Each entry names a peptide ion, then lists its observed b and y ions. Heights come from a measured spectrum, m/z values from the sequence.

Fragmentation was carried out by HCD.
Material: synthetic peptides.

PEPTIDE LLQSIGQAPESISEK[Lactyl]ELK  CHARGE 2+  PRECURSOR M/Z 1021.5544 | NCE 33
147.113 9 y1
227.175 13 b2
260.197 6 y2
355.234 15 b3
389.239 3 y3
442.266 17 b4
555.350 2 b5
589.356 18 y4
612.372 3 b6
715.872 2 y12++
718.398 8 y5
805.430 31 y6
811.467 4 b8
918.514 4 y7
1005.546 16 y8
1134.589 5 y9
1231.642 100 y10
1302.679 40 y11
1430.737 7 y12
1487.759 54 y13
1600.843 8 y14
1687.875 9 y15

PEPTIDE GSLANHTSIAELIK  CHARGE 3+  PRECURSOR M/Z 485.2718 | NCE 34
145.061 39 b2
147.113 100 y1
187.144 8 y3++
258.145 16 b3
260.197 61 y2
329.182 5 b4
373.281 27 y3
476.746 15 b10++
502.324 13 y4
506.295 40 y9++
563.317 16 y10++
573.361 42 y5
598.835 41 y11++
655.377 21 y12++
686.445 18 y6
773.477 55 y7
874.524 64 y8
1011.583 12 y9
1125.626 5 y10

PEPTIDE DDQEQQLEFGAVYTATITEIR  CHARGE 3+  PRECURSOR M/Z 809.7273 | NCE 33
175.119 68 y1
288.203 67 y2
359.120 20 b3
417.246 16 y3
488.162 15 b4
518.293 36 y4
616.221 14 b5
631.377 29 y5
732.425 97 y6
744.279 19 b6
803.462 74 y7
857.364 23 b7
904.510 98 y8
986.406 37 b8
1067.573 100 y9
1166.642 12 y10
1261.533 17 b11

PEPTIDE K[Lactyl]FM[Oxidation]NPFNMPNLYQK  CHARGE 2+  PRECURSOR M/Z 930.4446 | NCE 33
147.113 8 y1
275.171 19 y2
348.192 44 b2
438.235 29 y3
495.227 34 b3
551.319 12 y4
609.270 16 b4
626.313 5 y10++
665.362 6 y5
706.323 2 b5
762.414 100 y6
853.391 3 b6
893.455 31 y7
967.434 3 b7
1007.498 19 y8
1098.475 10 b8
1154.566 14 y9
1251.619 71 y10
1309.570 2 b10
1365.662 15 y11
1512.697 5 y12

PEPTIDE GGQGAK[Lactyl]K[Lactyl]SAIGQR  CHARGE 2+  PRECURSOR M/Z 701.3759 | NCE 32
115.050 10 b2
175.119 100 y1
243.109 10 b3
286.145 5 b6++
300.130 6 b4
303.178 11 y2
360.199 59 y3
371.167 12 b5
386.203 27 b7++
473.283 11 y4
544.320 11 y5
571.283 3 b6
631.352 44 y6
831.468 72 y7
1031.584 32 y8
1042.553 8 b10
1102.621 2 y9
1159.643 17 y10

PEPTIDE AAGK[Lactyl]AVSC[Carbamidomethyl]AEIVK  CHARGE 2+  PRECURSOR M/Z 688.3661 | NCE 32
143.081 58 b2
147.113 39 y1
200.103 12 b3
246.181 20 y2
329.182 100 b7++
359.265 21 y3
400.219 76 b4
444.716 1 b9++
471.256 28 b5
488.308 15 y4
488.760 1 y9++
559.345 19 y5
570.325 12 b6
617.329 14 y11++
652.848 1 y12++
657.357 1 b7
719.376 1 y6
817.387 1 b8
888.424 5 b9
1017.467 2 b10
1233.651 3 y11

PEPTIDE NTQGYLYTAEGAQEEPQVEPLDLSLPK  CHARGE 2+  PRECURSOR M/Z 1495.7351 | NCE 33
147.113 14 y1
244.166 59 y2
357.250 12 y3
401.178 29 b4
444.282 27 y4
557.366 34 y5
672.393 15 y6
677.325 12 b6
882.529 100 y8
1011.572 30 y9
1335.752 65 y12
1397.633 9 b13
1849.954 10 y17

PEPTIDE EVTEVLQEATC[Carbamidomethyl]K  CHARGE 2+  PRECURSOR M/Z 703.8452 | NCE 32
147.113 100 y1
229.118 50 b2
307.143 29 y2
330.166 15 b3
368.668 5 y6++
408.191 42 y3
479.228 18 y4
608.271 29 y5
736.329 18 y6
849.413 44 y7
948.482 19 y8
1077.525 5 y9
1100.547 2 b10
1178.572 25 y10

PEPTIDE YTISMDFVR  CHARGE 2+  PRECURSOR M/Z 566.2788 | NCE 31
175.119 45 y1
265.118 38 b2
274.187 5 y2
421.256 24 y3
434.223 1 y7++
536.283 13 y4
667.323 19 y5
711.302 1 b6
754.355 100 y6
858.370 2 b7
867.439 78 y7
957.439 1 b8
968.487 22 y8

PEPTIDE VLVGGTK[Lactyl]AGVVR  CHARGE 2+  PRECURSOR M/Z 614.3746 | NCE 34
175.119 22 y1
213.160 55 b2
274.187 4 y2
312.228 2 b3
351.219 2 y6++
369.250 2 b4
373.256 2 y3
401.743 2 y7++
430.253 2 y8++
430.277 10 y4
458.764 2 y9++
501.314 19 y5
508.298 5 y10++
701.430 13 y6
802.478 6 y7
859.500 20 y8
916.521 100 y9
1015.589 65 y10
1128.674 4 y11

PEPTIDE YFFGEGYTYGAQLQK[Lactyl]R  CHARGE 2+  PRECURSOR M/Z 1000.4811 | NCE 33
175.119 37 y1
311.139 47 b2
375.235 14 y2
458.207 4 b3
503.294 26 y3
616.378 26 y4
744.436 25 y5
815.473 18 y6
872.495 100 y7
1035.558 78 y8
1136.606 98 y9
1299.669 38 y10
1356.691 88 y11
1485.733 19 y12
1542.755 48 y13
1689.823 24 y14

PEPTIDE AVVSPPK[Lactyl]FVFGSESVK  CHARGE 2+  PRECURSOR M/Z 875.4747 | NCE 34
147.113 23 y1
171.113 45 b2
246.181 5 y2
270.181 25 b3
333.213 8 y3
357.213 9 b4
454.266 2 b5
549.288 3 y5
606.309 13 y6
648.845 25 y11++
697.372 100 y12++
740.888 2 y13++
753.378 22 y7
852.446 15 y8
999.515 23 y9
1199.631 8 y10
1296.683 42 y11
1393.736 52 y12
1480.768 11 y13
1579.837 2 y14

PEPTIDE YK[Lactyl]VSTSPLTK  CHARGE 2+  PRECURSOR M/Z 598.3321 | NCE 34
147.113 13 y1
248.160 15 y2
326.171 1 b5++
361.245 3 y3
364.187 66 b2
458.297 47 y4
463.255 11 b3
516.800 4 y9++
545.329 11 y5
550.287 2 b4
646.377 12 y6
733.409 71 y7
738.367 1 b6
832.477 100 y8
1032.594 12 y9